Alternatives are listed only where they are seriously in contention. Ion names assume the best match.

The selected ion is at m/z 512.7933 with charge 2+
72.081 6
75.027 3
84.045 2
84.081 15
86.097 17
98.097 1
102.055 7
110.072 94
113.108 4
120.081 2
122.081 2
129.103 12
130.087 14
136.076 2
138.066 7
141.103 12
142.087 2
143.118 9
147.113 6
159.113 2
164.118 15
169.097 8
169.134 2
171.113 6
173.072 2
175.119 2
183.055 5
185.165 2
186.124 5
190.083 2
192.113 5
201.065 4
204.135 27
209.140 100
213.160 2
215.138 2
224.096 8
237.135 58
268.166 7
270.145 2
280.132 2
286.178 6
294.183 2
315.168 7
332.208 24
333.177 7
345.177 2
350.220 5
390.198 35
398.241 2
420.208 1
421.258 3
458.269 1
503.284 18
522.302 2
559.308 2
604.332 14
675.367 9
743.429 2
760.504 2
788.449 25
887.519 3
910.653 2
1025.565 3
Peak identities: 147.113 -> y1; 333.177 -> y2; 390.198 -> y3; 503.284 -> y4; 604.332 -> y5; 675.367 -> y6; 788.449 -> y7; 887.519 -> y8; 237.135 -> b2; 350.220 -> b3; 421.258 -> b4; 522.302 -> b5; 129.103 -> y1-H2O; 130.087 -> y1-NH3; 315.168 -> y2-H2O; 332.208 -> b3-H2O; 209.140 -> a2; 143.118 -> internal LG-CO; 171.113 -> internal LG; 185.165 -> internal VL-CO; 213.160 -> internal VL; 215.138 -> internal TL; 268.166 -> internal LAT-H2O; 286.178 -> internal LAT; 72.081 -> imm(V); 84.081 -> imm(K-NH3); 86.097 -> imm(L/I); 110.072 -> imm(H)
Peptide call: HVLATLGE[+57.0215]K [75%]
Neutral mass: 1023.572 Da

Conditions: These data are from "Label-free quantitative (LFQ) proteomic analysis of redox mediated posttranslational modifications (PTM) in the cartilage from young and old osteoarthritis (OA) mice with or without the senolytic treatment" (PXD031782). Taxonomy: Mus musculus. Sample conditions: strain: C57BL/6; material: knee joint cartilage; health: osteoarthritis (anterior cruciate ligament transection). enzyme=trypsin. Mass spectrometer used: Q Exactive HF.